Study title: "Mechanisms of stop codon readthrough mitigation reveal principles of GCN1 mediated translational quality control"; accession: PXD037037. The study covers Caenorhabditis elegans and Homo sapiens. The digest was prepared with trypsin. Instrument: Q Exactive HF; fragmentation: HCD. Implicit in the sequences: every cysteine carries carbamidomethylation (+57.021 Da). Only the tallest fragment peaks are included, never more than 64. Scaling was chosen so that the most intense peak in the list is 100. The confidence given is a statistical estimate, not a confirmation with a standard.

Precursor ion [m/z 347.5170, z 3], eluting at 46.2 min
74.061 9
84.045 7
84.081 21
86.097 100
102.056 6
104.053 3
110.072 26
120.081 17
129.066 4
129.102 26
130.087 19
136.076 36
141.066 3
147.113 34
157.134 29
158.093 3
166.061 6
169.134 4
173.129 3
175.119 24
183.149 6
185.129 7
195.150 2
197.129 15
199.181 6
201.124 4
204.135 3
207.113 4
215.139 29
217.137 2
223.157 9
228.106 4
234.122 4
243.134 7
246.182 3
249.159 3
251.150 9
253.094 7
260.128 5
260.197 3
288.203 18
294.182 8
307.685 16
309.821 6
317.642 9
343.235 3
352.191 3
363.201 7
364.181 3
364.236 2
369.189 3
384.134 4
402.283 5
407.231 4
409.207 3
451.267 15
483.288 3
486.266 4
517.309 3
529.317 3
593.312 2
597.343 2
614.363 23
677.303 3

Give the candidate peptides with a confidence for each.
LHIMHDFK
Estimated probability: 0.98

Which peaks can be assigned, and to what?
| m/z | ion |
|---|---|
| 86.097 | immonium L/I |
| 147.113 | y1 |
| 110.072 | immonium H |
| 129.102 | y1-H2O |
| 84.081 | immonium K-NH3 |
| 130.087 | y1-NH3 |
| 120.081 | immonium F |
| 251.150 | b2 |
| 74.061 | y1++ |
| 223.157 | a2 |
| 294.182 | y2 |
| 309.821 | y7+++ |
| 384.134 | int MHD |
| 409.207 | y3 |
| 104.053 | immonium M |
| 677.303 | y5 |
| 364.236 | b3 |